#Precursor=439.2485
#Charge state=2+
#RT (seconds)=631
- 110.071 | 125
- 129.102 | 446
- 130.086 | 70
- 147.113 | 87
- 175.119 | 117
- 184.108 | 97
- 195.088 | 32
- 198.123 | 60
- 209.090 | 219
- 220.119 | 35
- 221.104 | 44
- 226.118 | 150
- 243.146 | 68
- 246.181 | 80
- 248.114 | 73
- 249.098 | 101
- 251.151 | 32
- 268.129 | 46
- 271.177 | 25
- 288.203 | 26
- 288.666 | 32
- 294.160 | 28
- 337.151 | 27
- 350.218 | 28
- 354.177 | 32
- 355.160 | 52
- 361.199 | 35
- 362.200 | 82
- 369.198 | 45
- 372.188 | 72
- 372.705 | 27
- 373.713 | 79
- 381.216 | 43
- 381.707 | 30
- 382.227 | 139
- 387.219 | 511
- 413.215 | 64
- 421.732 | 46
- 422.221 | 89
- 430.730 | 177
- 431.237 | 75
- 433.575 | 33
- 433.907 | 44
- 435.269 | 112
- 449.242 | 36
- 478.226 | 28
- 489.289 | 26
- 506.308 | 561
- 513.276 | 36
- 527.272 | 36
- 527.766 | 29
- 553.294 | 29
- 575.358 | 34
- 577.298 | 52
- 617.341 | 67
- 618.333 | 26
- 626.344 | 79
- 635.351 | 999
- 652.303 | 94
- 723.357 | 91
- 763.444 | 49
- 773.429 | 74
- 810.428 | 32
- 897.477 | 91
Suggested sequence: NKEAFIR
Assignment confidence: 99%
Modified residues: none
Formula: C39H64N12O11
Matched intensity: 43%
Backbone bonds with an ion: 6 of 6
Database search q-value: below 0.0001
Source protein: Alpha-glucan phosphorylase (Amuc_0235, B2UMC9)
Location: 318-324
Order not fixed by the main ion series: none
Assignments:
175.119 y1
288.203 y2
435.269 y3
506.308 y4
635.351 y5
763.444 y6
382.227 y6^2+
243.146 b2
372.188 b3
271.177 y2-17
617.341 y5-18
373.713 y6-17^2+
226.118 b2-17
354.177 b3-18
355.160 b3-17
430.730 precursor-17^2+

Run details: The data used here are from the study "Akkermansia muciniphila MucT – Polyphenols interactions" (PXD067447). The sample is from Akkermansia muciniphila ATCC BAA-835. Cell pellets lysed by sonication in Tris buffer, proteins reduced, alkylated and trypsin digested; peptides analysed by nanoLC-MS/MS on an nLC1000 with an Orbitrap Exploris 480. Recorded for this sample: strain: MucT (ATCC BAA-835); material: cells; medium: basal medium; treatment: vehicle control; time: 12 h. For digestion, trypsin was used. Instrument: Orbitrap Exploris 480 (fragmentation by HCD).